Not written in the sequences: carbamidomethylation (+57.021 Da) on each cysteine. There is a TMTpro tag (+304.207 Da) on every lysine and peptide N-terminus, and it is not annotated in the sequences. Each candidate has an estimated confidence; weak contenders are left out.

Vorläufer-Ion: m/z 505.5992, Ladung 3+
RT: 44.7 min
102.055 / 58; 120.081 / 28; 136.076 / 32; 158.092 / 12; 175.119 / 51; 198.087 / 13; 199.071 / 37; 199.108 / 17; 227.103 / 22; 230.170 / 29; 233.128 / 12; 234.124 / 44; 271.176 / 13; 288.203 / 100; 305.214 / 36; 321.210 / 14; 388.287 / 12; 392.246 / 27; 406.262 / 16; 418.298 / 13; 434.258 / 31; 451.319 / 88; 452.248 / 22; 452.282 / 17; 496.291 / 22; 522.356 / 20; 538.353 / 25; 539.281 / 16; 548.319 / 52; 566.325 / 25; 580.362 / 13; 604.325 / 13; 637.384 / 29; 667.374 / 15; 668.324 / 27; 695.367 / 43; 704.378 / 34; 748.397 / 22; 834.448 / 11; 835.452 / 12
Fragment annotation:
y1+ +R 175.119
y2+ +I 288.203
y4+ +PY 548.319
y6+ +AE 748.397
b1+ +M(+15.99) 452.248
b2+ +S 539.281
b3+ +E 668.324
y1-NH3+ 158.092
y2-NH3+ 271.176
b3-CH4SO+ 604.325
Imm-E 102.055
Imm-Y 136.076
intact tag 305.214
Candidates, best first:
* M(+15.99)SEVAEPYIR - 99%
Modified residues: oxidation on M1
Monoisotopic mass: 1513.7771 Da
Backbone bonds with an ion: 7 of 9
Order not shown by the fragments: A5-E6, P7-Y8

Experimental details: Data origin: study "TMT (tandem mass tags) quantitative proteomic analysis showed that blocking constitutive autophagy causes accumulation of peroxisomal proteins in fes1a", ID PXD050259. Organism of origin: Arabidopsis thaliana. Recorded for this sample: material: seedlings; medium: MS solid medium. Enzyme used for proteolysis: trypsin. Instrument: Q Exactive HF; fragmentation: HCD.